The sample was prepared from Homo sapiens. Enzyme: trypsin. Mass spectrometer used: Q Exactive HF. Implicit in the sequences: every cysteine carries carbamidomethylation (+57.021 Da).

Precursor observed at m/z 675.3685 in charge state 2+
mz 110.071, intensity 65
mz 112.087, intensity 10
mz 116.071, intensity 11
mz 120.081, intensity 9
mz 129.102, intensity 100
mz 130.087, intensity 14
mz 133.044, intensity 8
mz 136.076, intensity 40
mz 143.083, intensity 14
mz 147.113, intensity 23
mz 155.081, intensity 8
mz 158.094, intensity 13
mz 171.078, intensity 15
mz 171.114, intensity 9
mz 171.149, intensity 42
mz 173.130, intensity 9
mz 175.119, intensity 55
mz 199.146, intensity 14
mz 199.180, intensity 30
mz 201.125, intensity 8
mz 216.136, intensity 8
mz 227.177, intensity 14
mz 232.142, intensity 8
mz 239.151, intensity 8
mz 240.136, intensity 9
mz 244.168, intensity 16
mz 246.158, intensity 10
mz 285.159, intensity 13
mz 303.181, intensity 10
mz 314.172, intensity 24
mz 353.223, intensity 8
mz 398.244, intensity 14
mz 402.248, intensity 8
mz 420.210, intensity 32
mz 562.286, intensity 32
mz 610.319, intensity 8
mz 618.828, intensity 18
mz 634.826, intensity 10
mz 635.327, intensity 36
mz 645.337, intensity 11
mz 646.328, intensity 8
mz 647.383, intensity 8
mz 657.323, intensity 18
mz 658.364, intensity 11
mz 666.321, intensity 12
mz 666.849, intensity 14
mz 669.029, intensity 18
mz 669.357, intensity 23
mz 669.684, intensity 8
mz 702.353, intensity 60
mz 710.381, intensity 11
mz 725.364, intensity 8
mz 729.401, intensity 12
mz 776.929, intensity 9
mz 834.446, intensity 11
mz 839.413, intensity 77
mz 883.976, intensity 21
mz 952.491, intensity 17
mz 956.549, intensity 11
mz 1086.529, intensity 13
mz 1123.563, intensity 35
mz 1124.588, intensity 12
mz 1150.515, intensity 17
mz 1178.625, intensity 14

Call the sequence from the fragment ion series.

Since the precursor at m/z 675.3685 has charge 2+, its neutral mass is 1348.722 Da.

The y ions, taken from the C-terminus, build up from water plus a proton (19.018):
y1 175.119: +156.101 = R
y2 232.142: +57.023 = G
y3 303.181: +71.039 = A
y4 402.248: +99.067 = V
y6 645.337: +243.089 = a mass that would fit D + Q, or E + N, or G + W
y7 702.353: +57.016 = G
y8 839.413: +137.060 = H
y9 952.491: +113.078 = L/I
y11 1123.563: +171.072 = a mass that would fit G + N
MH+ - last y ion: 226.17 = possibly L/I + L/I

b ladder, starting at 1.007 for a proton, read from the N-terminus:
b2 227.177: +226.170 = possibly L/I + L/I
b4 398.244: +171.067 = a mass that would fit G + N

Sequence with mass gaps: [226.170][171.067]LHG[243.089]VAGR. L stands for leucine or isoleucine, which have the same mass.

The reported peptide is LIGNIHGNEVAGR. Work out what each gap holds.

Gap 226.170 -> LI (226.168)
Gap 171.067 -> GN (171.064)
Gap 243.089 -> NE (243.086)
Its calculated mass is 1348.721 Da, and the precursor gives 1348.722.

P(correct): 0.99
Peaks accounted for:
H immonium: 110.071
R-NH3 immonium: 112.087
y1-NH3: 158.094
internal IG: 171.114
y1: 175.119
a2: 199.180
b2: 227.177
y2: 232.142
internal IGN: 285.159
y3: 303.181
b4: 398.244
y4: 402.248
y8 2+: 420.210
y11 2+: 562.286
y12-NH3 2+: 610.319
y12 2+: 618.828
y6: 645.337
p-NH3 2+: 666.849
y7: 702.353
y8: 839.413
y9: 952.491
y11: 1123.563